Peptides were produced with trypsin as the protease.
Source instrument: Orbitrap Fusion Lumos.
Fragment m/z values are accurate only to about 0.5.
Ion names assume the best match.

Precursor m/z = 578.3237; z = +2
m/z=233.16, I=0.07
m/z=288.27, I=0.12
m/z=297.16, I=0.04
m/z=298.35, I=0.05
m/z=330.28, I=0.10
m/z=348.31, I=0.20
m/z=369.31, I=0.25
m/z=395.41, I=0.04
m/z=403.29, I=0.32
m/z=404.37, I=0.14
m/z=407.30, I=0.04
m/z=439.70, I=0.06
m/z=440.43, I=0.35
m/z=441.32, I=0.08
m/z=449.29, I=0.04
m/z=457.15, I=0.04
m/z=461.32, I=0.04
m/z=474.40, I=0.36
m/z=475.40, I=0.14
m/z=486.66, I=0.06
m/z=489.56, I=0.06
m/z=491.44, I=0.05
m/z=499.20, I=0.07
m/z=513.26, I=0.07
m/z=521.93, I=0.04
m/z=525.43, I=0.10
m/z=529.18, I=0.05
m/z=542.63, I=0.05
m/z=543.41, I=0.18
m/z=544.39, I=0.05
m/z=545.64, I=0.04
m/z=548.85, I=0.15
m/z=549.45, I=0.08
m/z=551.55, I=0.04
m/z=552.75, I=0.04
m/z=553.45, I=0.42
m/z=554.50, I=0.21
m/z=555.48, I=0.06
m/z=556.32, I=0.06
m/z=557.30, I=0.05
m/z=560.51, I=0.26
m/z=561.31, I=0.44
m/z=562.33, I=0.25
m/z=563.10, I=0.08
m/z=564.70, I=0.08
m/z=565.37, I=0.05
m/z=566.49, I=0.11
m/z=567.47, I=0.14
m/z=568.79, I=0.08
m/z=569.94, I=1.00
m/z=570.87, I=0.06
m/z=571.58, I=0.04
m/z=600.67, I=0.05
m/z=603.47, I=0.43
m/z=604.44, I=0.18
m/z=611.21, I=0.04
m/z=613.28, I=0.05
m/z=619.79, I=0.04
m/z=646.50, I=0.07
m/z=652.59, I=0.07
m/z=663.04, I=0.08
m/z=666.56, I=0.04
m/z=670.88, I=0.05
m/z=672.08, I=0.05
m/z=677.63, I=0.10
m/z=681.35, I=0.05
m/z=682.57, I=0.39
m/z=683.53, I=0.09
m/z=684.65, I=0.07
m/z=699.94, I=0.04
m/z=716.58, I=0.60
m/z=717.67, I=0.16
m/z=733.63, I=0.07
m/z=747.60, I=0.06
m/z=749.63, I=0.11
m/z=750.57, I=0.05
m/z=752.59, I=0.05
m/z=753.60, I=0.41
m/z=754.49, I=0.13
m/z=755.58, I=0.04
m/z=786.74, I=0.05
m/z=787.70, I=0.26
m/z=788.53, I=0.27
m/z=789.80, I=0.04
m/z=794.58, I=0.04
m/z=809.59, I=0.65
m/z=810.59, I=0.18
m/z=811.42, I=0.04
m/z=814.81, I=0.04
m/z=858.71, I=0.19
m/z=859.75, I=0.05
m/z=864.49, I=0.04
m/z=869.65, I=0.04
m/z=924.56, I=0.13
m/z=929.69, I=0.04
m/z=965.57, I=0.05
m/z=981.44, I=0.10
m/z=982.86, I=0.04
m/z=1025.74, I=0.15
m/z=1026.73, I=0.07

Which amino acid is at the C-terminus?
Arginine (R)

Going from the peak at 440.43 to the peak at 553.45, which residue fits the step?
The residue matching the gap of 113.02 is leucine or isoleucine (L/I), residue mass 113.08.

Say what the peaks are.
716.58 y6, 603.47 y5, 553.45 b6, 753.60 b8, 682.57 b7, 474.40 y4, 440.43 b5, 403.29 y3, 787.70 y7, 369.31 b4, 858.71 y8, 604.44 y5 13C, 717.67 y6 13C, 1025.74 y10-NH3, 475.40 y4 13C, 754.49 b8 13C, 288.27 y2, 683.53 b7 13C, 441.32 b5 13C, 1026.73 y10-NH3 13C, 298.35 b3, 859.75 y8 13C, 929.69 y9

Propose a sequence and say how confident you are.
(+42.01)-ALAAALEADLR, high, 99%

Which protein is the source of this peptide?
Uncharacterized protein (SELMODRAFT_443671, D8S3D5), residues 2 to 12 (shared; other genes: 1).

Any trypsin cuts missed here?
No missed sites.

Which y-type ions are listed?
y2, y3, y4, y5, y6, y7, y8 and y9.